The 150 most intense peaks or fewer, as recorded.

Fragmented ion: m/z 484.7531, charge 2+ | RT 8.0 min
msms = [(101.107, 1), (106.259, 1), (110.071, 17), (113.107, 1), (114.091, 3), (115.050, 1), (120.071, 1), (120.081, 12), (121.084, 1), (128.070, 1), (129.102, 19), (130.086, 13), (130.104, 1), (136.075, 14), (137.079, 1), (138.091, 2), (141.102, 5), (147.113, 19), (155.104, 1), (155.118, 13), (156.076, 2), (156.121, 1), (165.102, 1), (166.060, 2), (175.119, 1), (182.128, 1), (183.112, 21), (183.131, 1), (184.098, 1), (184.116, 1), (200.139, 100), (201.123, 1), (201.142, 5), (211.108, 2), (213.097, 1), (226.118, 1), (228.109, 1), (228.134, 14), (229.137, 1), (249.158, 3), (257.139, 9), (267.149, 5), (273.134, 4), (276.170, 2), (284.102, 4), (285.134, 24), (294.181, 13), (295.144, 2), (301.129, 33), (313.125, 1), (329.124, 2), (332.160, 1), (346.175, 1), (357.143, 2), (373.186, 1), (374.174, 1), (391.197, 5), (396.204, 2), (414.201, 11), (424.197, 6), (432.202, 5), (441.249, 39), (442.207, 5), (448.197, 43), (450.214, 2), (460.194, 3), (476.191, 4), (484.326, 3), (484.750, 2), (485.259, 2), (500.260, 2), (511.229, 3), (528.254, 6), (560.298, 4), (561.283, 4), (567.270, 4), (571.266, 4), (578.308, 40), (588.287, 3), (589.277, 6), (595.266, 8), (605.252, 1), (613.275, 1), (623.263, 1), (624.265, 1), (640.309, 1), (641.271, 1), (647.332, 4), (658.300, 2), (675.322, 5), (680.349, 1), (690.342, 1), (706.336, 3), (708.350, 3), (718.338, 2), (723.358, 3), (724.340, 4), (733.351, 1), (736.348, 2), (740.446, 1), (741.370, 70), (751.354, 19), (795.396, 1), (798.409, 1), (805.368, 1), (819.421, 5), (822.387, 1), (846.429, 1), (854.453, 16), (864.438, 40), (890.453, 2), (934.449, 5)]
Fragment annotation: 101.107 is immonium K | 110.071 is immonium H | 120.081 is immonium F | 121.084 is immonium F M+1 | 129.102 is y1-H2O | 130.086 is y1-NH3 | 130.104 is y1-H2O M+1 | 147.113 is y1 | 276.170 is b2 | 294.181 is y2 | 373.186 is b3-H2O | 374.174 is b3-NH3 | 391.197 is b3 | 432.202 is internal HFF | 441.249 is y3 | 484.750 is p++ | 500.260 is a4 | 511.229 is b4-NH3 | 528.254 is b4 | 560.298 is y4-H2O | 561.283 is y4-NH3 | 578.308 is y4 | 647.332 is a5 | 658.300 is b5-NH3 | 675.322 is b5 | 805.368 is b6-NH3 | 822.387 is b6
Assignment: FKDHFFK, secure
Modifications: none
Monoisotopic mass: 967.4916 Da
Precursor error: +0.1 ppm
Share of listed intensity explained: 28%
Neutral mass: 967.492 Da

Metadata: The sample: material: cells. The proteins were cleaved with trypsin. The experiment used Orbitrap Fusion Lumos as its mass spectrometer.